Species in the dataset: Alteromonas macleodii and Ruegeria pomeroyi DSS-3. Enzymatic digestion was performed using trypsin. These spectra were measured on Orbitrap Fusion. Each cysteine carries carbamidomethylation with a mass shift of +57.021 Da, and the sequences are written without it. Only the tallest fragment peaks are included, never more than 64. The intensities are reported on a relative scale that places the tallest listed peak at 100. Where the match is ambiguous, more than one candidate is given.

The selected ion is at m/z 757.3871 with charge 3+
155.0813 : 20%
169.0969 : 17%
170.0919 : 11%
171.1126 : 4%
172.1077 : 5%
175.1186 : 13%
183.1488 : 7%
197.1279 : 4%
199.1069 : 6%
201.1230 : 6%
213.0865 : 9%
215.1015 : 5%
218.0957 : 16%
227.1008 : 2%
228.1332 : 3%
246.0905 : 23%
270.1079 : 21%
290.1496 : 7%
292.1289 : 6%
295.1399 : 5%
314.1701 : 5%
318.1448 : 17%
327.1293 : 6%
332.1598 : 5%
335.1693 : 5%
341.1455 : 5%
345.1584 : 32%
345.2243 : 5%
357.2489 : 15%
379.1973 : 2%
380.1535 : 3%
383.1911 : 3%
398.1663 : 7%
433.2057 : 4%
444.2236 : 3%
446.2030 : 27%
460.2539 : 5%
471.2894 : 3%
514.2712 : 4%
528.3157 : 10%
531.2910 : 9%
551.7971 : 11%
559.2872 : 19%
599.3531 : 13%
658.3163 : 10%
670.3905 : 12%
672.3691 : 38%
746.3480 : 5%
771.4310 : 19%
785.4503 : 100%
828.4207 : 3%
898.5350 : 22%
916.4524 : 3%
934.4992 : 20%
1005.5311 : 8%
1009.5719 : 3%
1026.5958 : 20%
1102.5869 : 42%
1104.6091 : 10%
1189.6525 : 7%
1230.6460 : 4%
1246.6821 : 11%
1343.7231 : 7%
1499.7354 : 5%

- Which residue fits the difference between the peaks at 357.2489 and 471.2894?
  Subtraction gives 114.0405, which matches the residue mass of asparagine (N) (114.0429).

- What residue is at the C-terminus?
  Lysine (K).

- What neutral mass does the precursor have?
  From (m/z − 1.00728) × 3 we get 2269.139 Da.

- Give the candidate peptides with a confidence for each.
  1. NMVVDVLGPDGAPAYTAAGNPIK (near certain)

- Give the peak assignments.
  218.0957 is a(2) | 246.0905 is b(2) | 270.1079 is GPD internal | 314.1701 is VVD internal | 327.1293 is GPDG internal | 332.1598 is PAY internal | 341.1455 is PDGA internal | 345.1584 is b(3) | 357.2489 is y(3) | 383.1911 is LGPD internal | 433.2057 is PAYT internal | 444.2236 is b(4) | 471.2894 is y(4) | 528.3157 is y(5) | 551.7971 is y(11)^2 | 599.3531 is y(6) | 658.3163 is b(6) | 670.3905 is y(7) | 771.4310 is y(8) | 828.4207 is b(8) | 934.4992 is y(9) | 1005.5311 is y(10) | 1102.5869 is y(11) | 1230.6460 is y(13) | 1499.7354 is b(15)